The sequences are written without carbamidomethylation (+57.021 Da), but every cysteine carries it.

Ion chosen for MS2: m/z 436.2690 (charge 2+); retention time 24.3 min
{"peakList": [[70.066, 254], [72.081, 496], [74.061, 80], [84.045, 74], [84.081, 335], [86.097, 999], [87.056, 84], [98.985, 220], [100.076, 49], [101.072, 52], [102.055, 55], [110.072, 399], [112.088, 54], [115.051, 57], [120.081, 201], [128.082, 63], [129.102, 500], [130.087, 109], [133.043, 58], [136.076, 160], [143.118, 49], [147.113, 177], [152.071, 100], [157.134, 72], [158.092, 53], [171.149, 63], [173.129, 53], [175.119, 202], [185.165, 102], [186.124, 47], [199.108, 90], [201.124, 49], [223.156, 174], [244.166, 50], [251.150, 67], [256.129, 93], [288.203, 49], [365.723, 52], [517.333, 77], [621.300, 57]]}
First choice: [Formyl]-LGGVIKEK
Certainty: 0.65
Other possibilities: something else, 0.35
Fragment ions: {"147.11": "y1", "517.33": "y4", "365.72": "y7 2+", "199.11": "b2", "256.13": "b3", "129.10": "y1-H2O", "130.09": "y1-NH3", "72.08": "imm(V)", "84.05": "imm(E-H2O)", "84.08": "imm(K-NH3)", "86.10": "imm(L/I)", "102.06": "imm(E)"}

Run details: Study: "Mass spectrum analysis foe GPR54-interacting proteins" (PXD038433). The sample under study is from Mus musculus. Experimental condition: strain: RAW264.7; material: macrophage cell line whole-cell lysate; time: 20 minutes; extract: anti-Gpr54 immunoprecipitation, on-bead tryptic digest. Digestion was done with trypsin. Spectra were recorded on Q Exactive using HCD fragmentation.